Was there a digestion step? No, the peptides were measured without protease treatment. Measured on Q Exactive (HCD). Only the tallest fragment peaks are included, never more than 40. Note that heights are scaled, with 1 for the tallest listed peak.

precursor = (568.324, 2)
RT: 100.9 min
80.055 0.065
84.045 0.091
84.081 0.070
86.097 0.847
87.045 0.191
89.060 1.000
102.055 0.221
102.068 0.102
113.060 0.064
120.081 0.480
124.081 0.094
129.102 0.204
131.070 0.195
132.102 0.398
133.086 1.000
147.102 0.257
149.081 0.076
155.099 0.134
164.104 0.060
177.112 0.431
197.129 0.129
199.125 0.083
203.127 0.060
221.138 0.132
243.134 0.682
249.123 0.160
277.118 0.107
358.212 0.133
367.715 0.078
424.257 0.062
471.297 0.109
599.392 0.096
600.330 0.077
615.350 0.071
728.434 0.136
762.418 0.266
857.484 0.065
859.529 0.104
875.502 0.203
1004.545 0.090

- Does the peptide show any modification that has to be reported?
  Negative.

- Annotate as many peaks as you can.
  132.102 y1 +L | 859.529 y7 | 277.118 b2 +FE | 615.350 b5 +KPL | 762.418 b6 +F | 875.502 b7 +L | 1004.545 b8 +E | 243.134 y2-18 | 857.484 b7-18 | 249.123 a2 | 358.212 internal PLF | 471.297 internal PLFL | 84.045 Imm-E-18 | 84.081 Imm-K-17 | 86.097 Imm-L/I | 102.055 Imm-E | 120.081 Imm-F

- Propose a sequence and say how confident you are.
  FEKPLFLEL, probability 99%